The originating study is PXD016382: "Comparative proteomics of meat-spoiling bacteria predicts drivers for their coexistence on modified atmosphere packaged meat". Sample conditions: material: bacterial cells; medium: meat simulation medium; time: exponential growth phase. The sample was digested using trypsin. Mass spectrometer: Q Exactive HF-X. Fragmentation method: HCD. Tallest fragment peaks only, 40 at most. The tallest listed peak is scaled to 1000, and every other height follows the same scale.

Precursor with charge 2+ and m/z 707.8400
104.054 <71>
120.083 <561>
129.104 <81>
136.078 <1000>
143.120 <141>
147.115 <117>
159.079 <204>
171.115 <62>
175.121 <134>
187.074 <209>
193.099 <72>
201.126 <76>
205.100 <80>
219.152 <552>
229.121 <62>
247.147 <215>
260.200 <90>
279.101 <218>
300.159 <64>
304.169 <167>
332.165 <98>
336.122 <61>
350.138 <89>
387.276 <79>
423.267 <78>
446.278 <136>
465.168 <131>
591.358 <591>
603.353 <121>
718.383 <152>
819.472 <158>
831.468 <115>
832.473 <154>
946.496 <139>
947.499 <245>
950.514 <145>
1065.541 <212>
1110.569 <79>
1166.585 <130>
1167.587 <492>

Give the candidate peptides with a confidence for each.
1. DAYDMLDPAYIK - almost certain

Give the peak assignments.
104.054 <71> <imm M>
120.083 <561> <?>
129.104 <81> <y1-H2O+>
136.078 <1000> <imm Y>
143.120 <141> <?>
147.115 <117> <y1+>
159.079 <204> <a2+>
171.115 <62> <?>
175.121 <134> <?>
187.074 <209> <b2+>
193.099 <72> <?>
201.126 <76> <int LD-CO>
205.100 <80> <?>
219.152 <552> <?>
229.121 <62> <int LD>
247.147 <215> <?>
260.200 <90> <y2+>
279.101 <218> <int YD>
300.159 <64> <?>
304.169 <167> <?>
332.165 <98> <int PAY>
336.122 <61> <?>
350.138 <89> <b3+>
387.276 <79> <?>
423.267 <78> <y3+>
446.278 <136> <?>
465.168 <131> <b4+>
591.358 <591> <y5+>
603.353 <121> <?>
718.383 <152> <?>
819.472 <158> <y7+>
831.468 <115> <?>
832.473 <154> <?>
946.496 <139> <?>
947.499 <245> <?>
950.514 <145> <y8+>
1065.541 <212> <y9+>
1110.569 <79> <?>
1166.585 <130> <?>
1167.587 <492> <?>

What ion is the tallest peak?
For m/z 136.078, the assignment is imm Y: the immonium ion of tyrosine.

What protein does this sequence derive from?
ABC transporter substrate-binding protein (RAK27_07270, A0AAW9K511, Carnobacterium maltaromaticum), residues 132 to 143.

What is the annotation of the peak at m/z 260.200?
m/z 260.200 is assigned as y2+, that is, the last 2 residues (IK), charge 1+.

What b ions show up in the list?
b2, b3 and b4.